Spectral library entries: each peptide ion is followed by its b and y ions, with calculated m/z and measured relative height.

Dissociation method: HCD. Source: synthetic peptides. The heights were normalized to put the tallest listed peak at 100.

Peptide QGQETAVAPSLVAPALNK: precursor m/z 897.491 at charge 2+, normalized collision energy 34
147.113 ... 4 y1
186.087 ... 11 b2
261.156 ... 19 y2
314.146 ... 17 b3
374.240 ... 10 y3
443.188 ... 7 b4
445.277 ... 4 y4
542.330 ... 100 y5
613.367 ... 51 y6
615.273 ... 6 b6
712.435 ... 11 y7
714.342 ... 4 b7
785.379 ... 4 b8
825.519 ... 5 y8
912.551 ... 5 y9
1009.604 ... 77 y10
1080.641 ... 54 y11
1179.710 ... 25 y12
1250.747 ... 15 y13
1351.794 ... 12 y14
1480.837 ... 6 y15

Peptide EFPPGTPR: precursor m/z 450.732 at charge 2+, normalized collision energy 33
175.119 ... 17 y1
264.150 ... 46 y5(2+)
272.172 ... 9 y2
277.118 ... 6 b2
312.677 ... 69 y6(2+)
373.219 ... 1 y3
386.211 ... 1 y7(2+)
430.241 ... 15 y4
527.294 ... 100 y5
624.346 ... 43 y6

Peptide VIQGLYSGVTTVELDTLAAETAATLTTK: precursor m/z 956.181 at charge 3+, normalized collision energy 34
147.113 ... 17 y1
213.160 ... 33 b2
248.160 ... 29 y2
341.218 ... 28 b3
349.208 ... 55 y3
398.240 ... 45 b4
462.292 ... 31 y4
511.324 ... 32 b5
563.340 ... 51 y5
634.377 ... 42 y6
674.387 ... 20 b6
705.414 ... 40 y7
806.462 ... 43 y8
818.441 ... 14 b8
917.509 ... 42 b9
935.504 ... 59 y9
1006.542 ... 98 y10
1018.557 ... 8 b10
1077.579 ... 100 y11
1190.663 ... 22 y12
1218.673 ... 5 b12
1291.710 ... 10 y13
1347.715 ... 13 b13
1406.737 ... 21 y14
1519.821 ... 6 y15
1648.864 ... 6 y16

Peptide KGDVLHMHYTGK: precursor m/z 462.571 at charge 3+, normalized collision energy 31
147.113 ... 100 y1
153.095 ... 1 y3(2+)
186.124 ... 49 b2
204.134 ... 27 y2
257.155 ... 7 b5(2+)
303.156 ... 10 y5(2+)
305.182 ... 9 y3
325.685 ... 8 b6(2+)
368.676 ... 6 y6(2+)
400.219 ... 13 b4
437.205 ... 19 y7(2+)
459.734 ... 4 b8(2+)
468.245 ... 8 y4
493.747 ... 7 y8(2+)
513.303 ... 18 b5
543.282 ... 5 y9(2+)
600.795 ... 1 y10(2+)
605.304 ... 21 y5
620.301 ... 8 b11(2+)
629.306 ... 51 y11(2+)
650.362 ... 4 b6
736.345 ... 15 y6
781.403 ... 6 b7
873.404 ... 7 y7
918.461 ... 1 b8
986.488 ... 2 y8

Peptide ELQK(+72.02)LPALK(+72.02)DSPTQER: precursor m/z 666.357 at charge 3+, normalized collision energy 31
175.119 ... 89 y1
243.134 ... 20 b2
304.162 ... 22 y2
315.664 ... 36 y5(2+)
359.180 ... 15 y6(2+)
371.193 ... 25 b3
432.220 ... 13 y3
516.751 ... 7 y8(2+)
533.268 ... 18 y4
571.309 ... 50 b4
573.293 ... 17 y9(2+)
583.345 ... 3 b9(2+)
630.321 ... 60 y5
657.338 ... 91 y11(2+)
684.393 ... 43 b5
713.880 ... 5 y12(2+)
717.353 ... 69 y6
813.938 ... 1 y13(2+)
832.380 ... 100 y7
852.483 ... 15 b7
877.968 ... 4 y14(2+)
934.510 ... 2 y15(2+)
1032.496 ... 28 y8
1145.580 ... 8 y9
1216.617 ... 4 y10
1313.670 ... 6 y11
1426.754 ... 2 y12

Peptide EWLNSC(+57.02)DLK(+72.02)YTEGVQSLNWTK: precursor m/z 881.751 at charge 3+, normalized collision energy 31
147.113 ... 17 y1
248.160 ... 33 y2
316.129 ... 20 b2
331.187 ... 11 y5(2+)
434.240 ... 65 y3
548.283 ... 34 y4
630.288 ... 17 b5
748.399 ... 44 y6
975.526 ... 24 y8
1032.547 ... 100 y9
1050.999 ... 13 y17(2+)
1161.590 ... 20 y10
1262.638 ... 61 y11
1425.701 ... 6 y12

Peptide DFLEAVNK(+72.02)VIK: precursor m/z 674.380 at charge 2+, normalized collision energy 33
147.113 ... 14 y1
260.197 ... 10 y2
263.103 ... 100 b2
359.265 ... 11 y3
376.187 ... 19 b3
505.229 ... 6 b4
559.381 ... 10 y4
576.266 ... 4 b5
673.424 ... 31 y5
675.335 ... 1 b6
772.493 ... 37 y6
789.378 ... 2 b7
843.530 ... 80 y7
972.572 ... 75 y8
989.494 ... 2 b8
1085.656 ... 25 y9

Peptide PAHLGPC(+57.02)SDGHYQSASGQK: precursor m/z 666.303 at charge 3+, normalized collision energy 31
147.113 ... 30 y1
169.097 ... 5 b2
275.171 ... 1 y2
306.156 ... 81 b3
332.193 ... 10 y3
353.180 ... 1 y7(2+)
367.176 ... 8 b7(2+)
419.240 ... 38 b4
476.262 ... 34 b5
496.716 ... 2 b10(2+)
503.241 ... 16 y9(2+)
531.752 ... 13 y10(2+)
565.246 ... 17 b11(2+)
573.314 ... 3 b6
577.294 ... 13 y6
589.265 ... 10 y11(2+)
632.781 ... 3 y12(2+)
646.777 ... 3 b12(2+)
705.353 ... 11 y7
710.807 ... 4 b13(2+)
712.797 ... 5 y13(2+)
761.323 ... 15 y14(2+)
789.834 ... 100 y15(2+)
789.841 ... 100 b15(2+)
846.376 ... 46 y16(2+)
861.868 ... 14 b17(2+)
868.416 ... 29 y8
914.905 ... 27 y17(2+)
1005.475 ... 12 y9
1062.496 ... 5 y10
1129.484 ... 11 b11
1177.523 ... 2 y11
1264.555 ... 3 y12
1424.586 ... 2 y13

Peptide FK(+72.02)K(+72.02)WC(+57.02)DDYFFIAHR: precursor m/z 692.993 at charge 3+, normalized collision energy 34
175.119 ... 62 y1
248.653 ... 5 y4(2+)
312.178 ... 18 y2
322.187 ... 10 y5(2+)
348.192 ... 34 b2
367.697 ... 6 b4(2+)
383.215 ... 61 y3
496.299 ... 59 y4
548.308 ... 61 b3
643.367 ... 100 y5
734.387 ... 7 b4
790.436 ... 64 y6
953.499 ... 28 y7
1068.526 ... 14 y8
1183.553 ... 19 y9

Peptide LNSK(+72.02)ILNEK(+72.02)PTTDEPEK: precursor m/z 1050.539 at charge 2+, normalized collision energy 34
147.113 ... 9 y1
228.134 ... 30 b2
315.166 ... 14 b3
373.208 ... 57 y3
502.251 ... 14 y4
515.282 ... 24 b4
628.366 ... 19 b5
916.426 ... 100 y8
1116.542 ... 35 y9
1359.627 ... 26 y11
1472.712 ... 33 y12
1585.796 ... 12 y13

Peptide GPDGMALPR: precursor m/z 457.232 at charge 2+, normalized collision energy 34
155.081 ... 28 b2
175.119 ... 20 y1
270.108 ... 29 b3
272.172 ... 34 y2
327.130 ... 7 b4
380.195 ... 1 y7(2+)
385.256 ... 19 y3
428.721 ... 8 y8(2+)
456.293 ... 74 y4
458.170 ... 1 b5
529.208 ... 1 b6
587.333 ... 26 y5
644.355 ... 90 y6
759.382 ... 100 y7
856.435 ... 1 y8

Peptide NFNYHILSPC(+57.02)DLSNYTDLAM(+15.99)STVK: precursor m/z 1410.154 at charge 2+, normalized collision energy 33
147.113 ... 12 y1
246.181 ... 10 y2
262.119 ... 41 b2
347.229 ... 11 y3
376.162 ... 34 b3
434.261 ... 15 y4
539.225 ... 21 b4
652.333 ... 10 y6
676.284 ... 100 b5
765.417 ... 16 y7
789.368 ... 73 b6
902.452 ... 37 b7
989.484 ... 19 b8

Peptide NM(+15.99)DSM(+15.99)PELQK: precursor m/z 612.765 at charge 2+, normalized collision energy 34
147.113 ... 34 y1
262.086 ... 30 b2
275.171 ... 19 y2
377.113 ... 10 b3
388.255 ... 22 y3
464.145 ... 7 b4
517.298 ... 10 y4
611.180 ... 5 b5
614.351 ... 100 y5
761.386 ... 14 y6
837.275 ... 2 b7
848.418 ... 27 y7
963.445 ... 38 y8

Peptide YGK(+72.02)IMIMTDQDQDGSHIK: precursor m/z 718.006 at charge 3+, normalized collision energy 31
147.113 ... 20 y1
221.092 ... 10 b2
260.197 ... 12 y2
271.158 ... 4 y5(2+)
333.170 ... 3 b5(2+)
389.712 ... 1 b6(2+)
397.256 ... 15 y3
421.208 ... 100 b3
484.288 ... 6 y4
514.244 ... 8 y9(2+)
534.292 ... 29 b4
541.309 ... 24 y5
563.270 ... 8 b9(2+)
571.757 ... 4 y10(2+)
622.281 ... 9 y11(2+)
656.336 ... 21 y6
665.333 ... 31 b5
684.812 ... 1 b11(2+)
687.801 ... 14 y12(2+)
778.417 ... 18 b6
784.395 ... 11 y7
809.864 ... 8 y14(2+)
866.406 ... 8 y15(2+)
899.422 ... 23 y8
909.457 ... 6 b7
946.911 ... 1 b16(2+)
966.464 ... 1 y16(2+)
994.974 ... 1 y17(2+)
1027.480 ... 8 y9
1142.507 ... 15 y10
1243.555 ... 23 y11
1253.590 ... 1 b10
1374.595 ... 17 y12
1487.679 ... 2 y13
1618.720 ... 1 y14